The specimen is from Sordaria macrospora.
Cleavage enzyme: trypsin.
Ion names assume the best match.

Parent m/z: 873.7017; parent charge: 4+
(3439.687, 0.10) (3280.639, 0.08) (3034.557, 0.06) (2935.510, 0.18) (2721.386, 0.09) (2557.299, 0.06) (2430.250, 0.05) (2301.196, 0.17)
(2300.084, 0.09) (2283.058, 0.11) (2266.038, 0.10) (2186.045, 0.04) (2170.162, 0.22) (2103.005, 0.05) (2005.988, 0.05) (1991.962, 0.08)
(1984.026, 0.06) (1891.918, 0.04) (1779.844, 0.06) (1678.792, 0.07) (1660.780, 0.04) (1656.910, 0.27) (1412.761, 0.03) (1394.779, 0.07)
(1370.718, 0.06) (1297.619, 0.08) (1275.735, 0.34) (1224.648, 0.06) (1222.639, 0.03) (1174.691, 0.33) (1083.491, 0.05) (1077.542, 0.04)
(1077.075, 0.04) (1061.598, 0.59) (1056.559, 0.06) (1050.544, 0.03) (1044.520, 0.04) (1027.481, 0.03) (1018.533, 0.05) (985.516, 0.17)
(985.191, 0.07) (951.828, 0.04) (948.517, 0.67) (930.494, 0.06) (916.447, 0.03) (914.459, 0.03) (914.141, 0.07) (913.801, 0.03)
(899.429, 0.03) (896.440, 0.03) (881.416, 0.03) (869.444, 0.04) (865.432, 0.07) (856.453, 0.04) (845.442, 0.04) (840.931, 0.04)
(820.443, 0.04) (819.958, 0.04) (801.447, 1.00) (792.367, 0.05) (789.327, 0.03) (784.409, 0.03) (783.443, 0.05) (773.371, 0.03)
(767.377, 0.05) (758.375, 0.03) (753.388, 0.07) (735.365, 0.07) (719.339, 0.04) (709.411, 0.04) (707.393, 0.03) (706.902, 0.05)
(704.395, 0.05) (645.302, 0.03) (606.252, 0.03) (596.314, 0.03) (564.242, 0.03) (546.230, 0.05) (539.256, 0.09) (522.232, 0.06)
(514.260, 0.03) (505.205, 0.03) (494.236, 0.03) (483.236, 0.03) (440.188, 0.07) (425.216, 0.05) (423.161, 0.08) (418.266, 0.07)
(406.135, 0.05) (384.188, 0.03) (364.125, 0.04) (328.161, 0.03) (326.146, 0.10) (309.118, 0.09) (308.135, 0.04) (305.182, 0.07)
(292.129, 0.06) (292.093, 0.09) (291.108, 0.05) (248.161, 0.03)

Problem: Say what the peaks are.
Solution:
y2	248.161
int(YQ)	292.129
y3	305.182
b3-18	308.135
b3-17	309.118
b3	326.146
int(NNV)	328.161
int(PGTQ)	384.188
y4	418.266
b4-17	423.161
int(PNNV)	425.216
b4	440.188
int(PFHT)	483.236
b5-17	522.232
b5	539.256
y7	704.395
y13^2	706.902
b7	753.388
b20^3	773.371
y8-18	783.443
y8-17	784.409
y8	801.447
y15-18^2	819.958
y15-17^2	820.443
precursor-17^4	869.444
b8-17	899.429
y24^3	913.801
y24^3+i	914.141
b8	916.447
y9-18	930.494
y9	948.517
y26^3	985.191
b9-17	1027.481
b9	1044.520
y10	1061.598
y20-17^2	1077.075
y11	1174.691
y22^2	1224.648
y12	1275.735
y13-18	1394.779
y15	1656.910
y20	2170.162
b20-18	2300.084
y21	2301.196
y22-18	2430.250
y24-18	2721.386
y26-18	2935.510
y27-18	3034.557
y29	3280.639

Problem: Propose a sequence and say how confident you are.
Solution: NPNNVTLYQFMGKDNVPFHTIIFPGTQLGTK
Certainty: firm

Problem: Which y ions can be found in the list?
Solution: y2, y3, y4, y7, y8, y9, y10, y11, y12, y13, y15, y20, y21, y22, y24, y26 and y29.

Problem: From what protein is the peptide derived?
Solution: methionine--tRNA ligase (SMACR_05195, A0A8S8ZUZ7), residues 323 to 353.

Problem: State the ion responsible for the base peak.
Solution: The ion y8 gives the peak at m/z 801.447; it corresponds to the last 8 residues (PGTQLGTK), charge 1+.